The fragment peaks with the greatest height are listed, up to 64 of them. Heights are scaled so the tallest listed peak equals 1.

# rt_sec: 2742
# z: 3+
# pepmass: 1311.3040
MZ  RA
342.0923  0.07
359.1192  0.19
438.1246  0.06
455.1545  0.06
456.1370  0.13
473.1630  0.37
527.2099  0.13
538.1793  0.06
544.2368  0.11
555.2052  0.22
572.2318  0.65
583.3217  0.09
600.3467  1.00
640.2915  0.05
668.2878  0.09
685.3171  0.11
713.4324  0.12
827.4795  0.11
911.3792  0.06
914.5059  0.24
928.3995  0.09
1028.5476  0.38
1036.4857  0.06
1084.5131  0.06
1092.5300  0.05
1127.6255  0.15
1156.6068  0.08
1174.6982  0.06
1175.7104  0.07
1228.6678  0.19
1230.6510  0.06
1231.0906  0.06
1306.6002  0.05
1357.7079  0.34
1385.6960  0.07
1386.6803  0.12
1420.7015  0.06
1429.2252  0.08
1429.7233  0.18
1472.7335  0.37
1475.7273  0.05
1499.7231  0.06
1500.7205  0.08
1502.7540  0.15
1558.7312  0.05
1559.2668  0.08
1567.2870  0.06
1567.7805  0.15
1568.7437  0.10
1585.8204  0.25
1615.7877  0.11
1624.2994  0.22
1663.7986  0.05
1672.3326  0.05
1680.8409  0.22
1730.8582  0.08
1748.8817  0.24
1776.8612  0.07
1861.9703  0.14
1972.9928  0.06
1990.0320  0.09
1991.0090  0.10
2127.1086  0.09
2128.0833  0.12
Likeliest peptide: DNENVINEFSSELEKH[+57.0215]QLYIDETVNSNIPTNLR (toss-up, 55%); DNENVINEFSSELEK[+57.0215]HQLYIDETVNSNIPTNLR (long shot, 20%)
The fragments leave the site open.
Observed mass: 3930.890 Da
Fragment ions (first sequence):
600.3467 y5
713.4324 y6
827.4795 y7
914.5059 y8
1028.5476 y9
1127.6255 y10
1228.6678 y11
1357.7079 y12
1472.7335 y13
1585.8204 y14
1748.8817 y15
1861.9703 y16
1990.0320 y17
1156.6068 y19++
1385.6960 y23++
1429.2252 y24++
1502.7540 y25++
1567.2870 y26++
1624.2994 y27++
1680.8409 y28++
359.1192 b3
473.1630 b4
572.2318 b5
685.3171 b6
928.3995 b8
583.3217 y5-NH3
1730.8582 y15-H2O
1972.9928 y17-NH3
1420.7015 y24-NH3++
1615.7877 y27-NH3++
1672.3326 y28-NH3++
342.0923 b3-NH3
455.1545 b4-H2O
456.1370 b4-NH3
555.2052 b5-NH3
668.2878 b6-NH3
911.3792 b8-NH3
544.2368 a5
1429.7233 y24++ M+1
1567.7805 y26++ M+1

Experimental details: The sample was sourced from Sus scrofa domesticus. Conditions of this sample: material: decellularized heart extracellular matrix hydrogel. The digest was prepared with trypsin. Recorded with HCD fragmentation (instrument: Q Exactive HF).